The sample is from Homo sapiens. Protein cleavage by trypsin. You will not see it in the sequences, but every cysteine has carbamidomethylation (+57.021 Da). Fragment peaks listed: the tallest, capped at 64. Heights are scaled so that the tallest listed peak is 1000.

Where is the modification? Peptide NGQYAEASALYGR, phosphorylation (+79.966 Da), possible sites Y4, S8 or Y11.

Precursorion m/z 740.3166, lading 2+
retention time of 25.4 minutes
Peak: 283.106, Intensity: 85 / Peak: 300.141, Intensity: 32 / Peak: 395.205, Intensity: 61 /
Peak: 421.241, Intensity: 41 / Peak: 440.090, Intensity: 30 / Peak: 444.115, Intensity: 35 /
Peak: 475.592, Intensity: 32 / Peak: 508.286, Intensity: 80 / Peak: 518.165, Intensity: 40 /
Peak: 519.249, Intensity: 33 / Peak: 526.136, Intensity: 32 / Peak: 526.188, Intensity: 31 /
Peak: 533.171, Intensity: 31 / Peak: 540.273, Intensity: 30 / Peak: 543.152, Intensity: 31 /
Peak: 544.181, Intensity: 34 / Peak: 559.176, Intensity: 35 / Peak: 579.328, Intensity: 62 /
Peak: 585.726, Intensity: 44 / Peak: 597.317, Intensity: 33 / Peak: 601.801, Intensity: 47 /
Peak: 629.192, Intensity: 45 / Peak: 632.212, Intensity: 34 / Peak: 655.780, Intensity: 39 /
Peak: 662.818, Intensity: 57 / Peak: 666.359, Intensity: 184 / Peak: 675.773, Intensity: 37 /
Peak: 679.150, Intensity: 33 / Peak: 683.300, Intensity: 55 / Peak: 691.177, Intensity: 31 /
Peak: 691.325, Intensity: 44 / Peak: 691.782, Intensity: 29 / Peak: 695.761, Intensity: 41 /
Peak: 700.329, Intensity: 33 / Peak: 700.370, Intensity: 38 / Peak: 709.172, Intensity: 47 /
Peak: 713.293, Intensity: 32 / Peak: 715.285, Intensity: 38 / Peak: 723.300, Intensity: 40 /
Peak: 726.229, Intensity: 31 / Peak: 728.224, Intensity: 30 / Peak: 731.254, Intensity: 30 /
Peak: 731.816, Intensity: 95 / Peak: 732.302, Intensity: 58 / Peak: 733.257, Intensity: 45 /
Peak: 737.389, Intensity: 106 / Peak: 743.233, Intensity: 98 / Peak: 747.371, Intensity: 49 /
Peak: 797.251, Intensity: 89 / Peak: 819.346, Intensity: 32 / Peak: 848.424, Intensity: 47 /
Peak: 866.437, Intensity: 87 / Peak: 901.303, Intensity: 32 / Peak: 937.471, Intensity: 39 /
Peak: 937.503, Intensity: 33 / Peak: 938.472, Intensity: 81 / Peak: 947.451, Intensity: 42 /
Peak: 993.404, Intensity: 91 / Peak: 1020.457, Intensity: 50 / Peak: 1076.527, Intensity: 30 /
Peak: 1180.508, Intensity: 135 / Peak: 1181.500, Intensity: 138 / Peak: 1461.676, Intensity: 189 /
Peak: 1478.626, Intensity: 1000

The modification is assigned to Y4: NGQY[Phospho]AEASALYGR. The observation of y6 at 666.359, y7 at 737.389 and b6 at 743.233 is consistent with Y4 and inconsistent with S8. For y6 at 666.359, y7 at 737.389 and b6 at 743.233, Y4 gives a match and placement on Y11 gives none.

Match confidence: almost certain
Identified fragments: 283.106 b3-NH3 | 395.205 y3 | 444.115 int(Y[Phospho]AE) | 508.286 y4 | 526.136 b4-NH3 | 543.152 b4 | 579.328 y5 | 666.359 y6 | 683.300 y12++ | 691.325 precursor-H3PO4++ | 731.816 precursor-NH3++ | 737.389 y7 | 743.233 b6 | 797.251 b7-NH3 | 848.424 y8-H2O | 866.437 y8 | 901.303 b8 | 937.471 y9 | 1180.508 y10